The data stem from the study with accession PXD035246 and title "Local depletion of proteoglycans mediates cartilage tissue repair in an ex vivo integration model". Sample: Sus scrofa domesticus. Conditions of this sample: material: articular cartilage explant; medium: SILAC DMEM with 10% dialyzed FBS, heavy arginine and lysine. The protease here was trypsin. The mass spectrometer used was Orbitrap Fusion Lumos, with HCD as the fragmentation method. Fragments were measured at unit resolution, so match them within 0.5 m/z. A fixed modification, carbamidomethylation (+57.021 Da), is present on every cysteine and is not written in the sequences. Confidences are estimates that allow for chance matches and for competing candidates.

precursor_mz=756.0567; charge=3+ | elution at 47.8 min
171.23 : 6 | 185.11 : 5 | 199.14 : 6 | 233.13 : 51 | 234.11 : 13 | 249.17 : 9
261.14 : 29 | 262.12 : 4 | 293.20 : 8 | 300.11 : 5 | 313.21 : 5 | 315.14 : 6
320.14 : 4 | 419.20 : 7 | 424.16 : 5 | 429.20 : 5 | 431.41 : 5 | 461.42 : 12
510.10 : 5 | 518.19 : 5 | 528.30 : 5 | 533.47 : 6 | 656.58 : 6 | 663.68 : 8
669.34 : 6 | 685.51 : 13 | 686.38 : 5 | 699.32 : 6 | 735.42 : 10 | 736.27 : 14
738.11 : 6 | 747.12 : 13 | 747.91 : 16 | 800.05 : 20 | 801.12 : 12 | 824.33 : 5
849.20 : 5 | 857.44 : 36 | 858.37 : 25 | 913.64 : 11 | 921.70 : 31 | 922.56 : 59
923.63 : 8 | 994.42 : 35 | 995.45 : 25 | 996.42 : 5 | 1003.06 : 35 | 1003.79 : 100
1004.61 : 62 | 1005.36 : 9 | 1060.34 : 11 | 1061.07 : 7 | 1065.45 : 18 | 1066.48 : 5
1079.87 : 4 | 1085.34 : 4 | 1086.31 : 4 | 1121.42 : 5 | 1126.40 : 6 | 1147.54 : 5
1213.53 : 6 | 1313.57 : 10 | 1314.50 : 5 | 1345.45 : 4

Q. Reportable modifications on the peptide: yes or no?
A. Yes, as follows: a heavy SILAC label on R9 and a heavy SILAC label on R19.

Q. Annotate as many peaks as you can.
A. y1 at 185.11, a2 at 233.13, b2 at 261.14, y2-NH3 at 315.14, b3 at 424.16, y3 at 431.41, y8^2+ at 461.42, y4 at 528.30, y12^2+ at 685.51, y13^2+ at 736.27, y14^2+ at 800.05, y7 at 824.33, y15^2+ at 857.44, y8 at 921.70, y17-H2O^2+ at 994.42, y17^2+ at 1003.79, y18^2+ at 1060.34, b11 at 1345.45

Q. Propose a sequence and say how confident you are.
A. FLYEDQTGR[Label:13C(6)15N(4)]PQPPAQPVFR[Label:13C(6)15N(4)], probability 0.99